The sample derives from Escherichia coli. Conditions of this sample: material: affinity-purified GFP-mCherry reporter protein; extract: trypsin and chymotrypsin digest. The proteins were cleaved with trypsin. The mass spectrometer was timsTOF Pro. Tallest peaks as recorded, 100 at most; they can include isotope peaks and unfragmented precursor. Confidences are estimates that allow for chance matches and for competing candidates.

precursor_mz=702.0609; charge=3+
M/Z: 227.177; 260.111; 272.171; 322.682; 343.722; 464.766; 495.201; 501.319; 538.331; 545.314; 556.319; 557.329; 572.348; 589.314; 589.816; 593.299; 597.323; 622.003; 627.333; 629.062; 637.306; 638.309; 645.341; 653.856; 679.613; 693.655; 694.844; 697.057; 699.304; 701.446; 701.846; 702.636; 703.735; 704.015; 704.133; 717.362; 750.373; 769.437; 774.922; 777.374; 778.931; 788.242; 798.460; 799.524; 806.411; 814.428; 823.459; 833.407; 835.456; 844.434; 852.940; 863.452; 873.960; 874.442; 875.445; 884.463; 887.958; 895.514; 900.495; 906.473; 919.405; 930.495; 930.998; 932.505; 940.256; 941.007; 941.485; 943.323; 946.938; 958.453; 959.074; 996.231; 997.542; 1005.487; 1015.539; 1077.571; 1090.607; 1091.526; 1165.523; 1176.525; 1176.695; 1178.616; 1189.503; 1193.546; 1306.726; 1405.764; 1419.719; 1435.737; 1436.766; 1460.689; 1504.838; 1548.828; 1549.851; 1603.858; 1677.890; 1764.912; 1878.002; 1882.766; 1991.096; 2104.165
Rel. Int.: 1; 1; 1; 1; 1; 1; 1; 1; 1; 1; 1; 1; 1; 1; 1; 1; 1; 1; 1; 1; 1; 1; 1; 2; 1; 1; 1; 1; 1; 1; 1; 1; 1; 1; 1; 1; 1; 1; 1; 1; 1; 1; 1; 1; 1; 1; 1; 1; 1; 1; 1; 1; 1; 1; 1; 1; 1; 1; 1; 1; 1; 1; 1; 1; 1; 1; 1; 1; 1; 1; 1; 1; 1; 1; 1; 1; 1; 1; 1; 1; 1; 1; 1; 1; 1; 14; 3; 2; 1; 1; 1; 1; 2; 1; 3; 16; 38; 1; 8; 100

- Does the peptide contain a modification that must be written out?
  No, nothing to report.

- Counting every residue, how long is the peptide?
  Its length is 18 residues.

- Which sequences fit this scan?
  IIISELEKYSQDLATKPR
P(correct): 99%
Other candidates: none

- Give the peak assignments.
  2104.165 prec | 1878.002 y16 | 1764.912 y15 | 1991.096 y17 | 1677.890 y14 | 1419.719 b12 | 653.856 y11++ | 1435.737 y12 | 572.348 y5 | 774.922 y13++ | 930.998 y16-NH3++ | 1015.539 y9 | 589.816 y10++ | 501.319 y4 | 1306.726 y11 | 1178.616 y10 | 1603.858 b14 | 798.460 b7 | 464.766 y8++ | 852.940 b15++ | 874.442 y15-NH3++ | 538.331 b5-H2O | 545.314 b9++ | 645.341 y11-NH3++ | 227.177 b2 | 997.542 y9-H2O | 930.495 y16-H2O++ | 873.960 y15-H2O++ | 1548.828 y13 | 844.434 b15-NH3++ | 272.171 y2